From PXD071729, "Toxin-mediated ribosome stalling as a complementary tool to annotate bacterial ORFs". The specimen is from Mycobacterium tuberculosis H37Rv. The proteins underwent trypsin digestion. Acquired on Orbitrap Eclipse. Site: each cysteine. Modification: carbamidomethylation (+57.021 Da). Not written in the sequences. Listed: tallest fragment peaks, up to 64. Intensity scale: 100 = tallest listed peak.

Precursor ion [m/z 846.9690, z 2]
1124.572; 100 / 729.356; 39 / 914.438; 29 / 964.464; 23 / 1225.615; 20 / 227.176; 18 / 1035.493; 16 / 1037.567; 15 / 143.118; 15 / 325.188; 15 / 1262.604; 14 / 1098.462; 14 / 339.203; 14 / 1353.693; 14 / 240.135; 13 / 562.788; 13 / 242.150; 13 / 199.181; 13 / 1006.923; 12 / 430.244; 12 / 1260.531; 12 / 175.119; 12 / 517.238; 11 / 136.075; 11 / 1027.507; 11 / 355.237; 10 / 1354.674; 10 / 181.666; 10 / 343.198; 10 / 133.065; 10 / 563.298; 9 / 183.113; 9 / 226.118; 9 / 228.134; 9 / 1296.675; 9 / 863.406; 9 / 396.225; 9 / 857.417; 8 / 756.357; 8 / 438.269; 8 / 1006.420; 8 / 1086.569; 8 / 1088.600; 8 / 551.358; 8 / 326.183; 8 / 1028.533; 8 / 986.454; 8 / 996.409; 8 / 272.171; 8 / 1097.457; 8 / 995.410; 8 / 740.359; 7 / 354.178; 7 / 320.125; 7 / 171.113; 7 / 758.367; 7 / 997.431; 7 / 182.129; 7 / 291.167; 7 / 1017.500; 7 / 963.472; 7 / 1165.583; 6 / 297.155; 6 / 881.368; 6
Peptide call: LLLGATPLGQPSDASPR 99%
PTMs: none | Chemical formula: C74H125N21O24 | Share of listed intensity explained: 45% | Cleavages seen: 12 of 16 | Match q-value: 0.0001 | Organism: Mycobacterium tuberculosis | Order not shown by the fragments: P11-D13, A14-S15
Annotated peaks:
175.119,y1
272.171,y2
430.244,y4
729.356,y7
857.417,y8
914.438,y9
1027.507,y10
1124.572,y11
562.788,y11++
1225.615,y12
1296.675,y13
1353.693,y14
227.176,b2
551.358,b6-H2O
199.181,a2
242.150,internal-LGA
343.198,internal-LGAT
355.237,internal-LLGA
396.225,internal-PLGQ